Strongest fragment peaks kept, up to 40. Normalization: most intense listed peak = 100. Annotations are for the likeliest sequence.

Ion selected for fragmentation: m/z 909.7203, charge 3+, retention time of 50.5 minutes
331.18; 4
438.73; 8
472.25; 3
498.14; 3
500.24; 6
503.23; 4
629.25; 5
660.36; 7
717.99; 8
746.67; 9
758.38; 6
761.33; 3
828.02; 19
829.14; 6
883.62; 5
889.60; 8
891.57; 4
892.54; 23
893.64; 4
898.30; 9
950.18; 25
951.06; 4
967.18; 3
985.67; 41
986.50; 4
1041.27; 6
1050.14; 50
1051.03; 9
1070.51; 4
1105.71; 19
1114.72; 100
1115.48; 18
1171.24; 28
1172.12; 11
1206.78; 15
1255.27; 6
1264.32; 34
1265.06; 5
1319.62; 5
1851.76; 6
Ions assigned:
- y_2 +RR, 331.18
- y_7++, 438.73
- y_8++ +E, 503.23
- y_11 +WGA, 1319.62
- y_11++, 660.36
- y_12++ +D, 717.99
- y_13++ +G, 746.67
- y_13+++, 498.14
- y_14++ +Y, 828.02
- y_15++ +E, 892.54
- y_16++ +D, 950.18
- y_17++ +A, 985.67
- y_18++ +E, 1050.14
- y_19++ +E, 1114.72
- y_20++ +L, 1171.24
- y_21++ +A, 1206.78
- y_22++ +D, 1264.32
- b_5, 500.24
- b_6 +E, 629.25
- b_7 +E, 758.38
- b_17, 1851.76
- y_6-H2O, 761.33
- y_15-H2O++, 883.62
- y_19-H2O++, 1105.71
- y_22-H2O++, 1255.27
- a_5, 472.25
Rank 1: AEDALEEADEYGDWGAEPGFEDRR [confident, 99%]
Modified residues: none
Calculated monoisotopic mass: 2726.1368 Da
Mass error: +0.8 ppm
Share of listed intensity explained: 82%
Bond coverage: 15 of 23
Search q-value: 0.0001
Protein: RESC1/2 CYTH-like domain-containing protein (28H13.250, Q586X1)
Residues: 128-151
Organism: Trypanosoma brucei
Measured neutral mass: 2726.139 Da
Order not shown by the fragments: A1-E2, W14-A16, P18-D22

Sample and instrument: Sampled organism(s): Trypanosoma brucei brucei TREU927. Sample conditions: strain: TREU927; material: affinity-purified mitoribosomal small subunit assembly intermediate. Digested with trypsin. Which instrument? LTQ Orbitrap Elite. The fragment scans are low resolution (about ±0.5 m/z).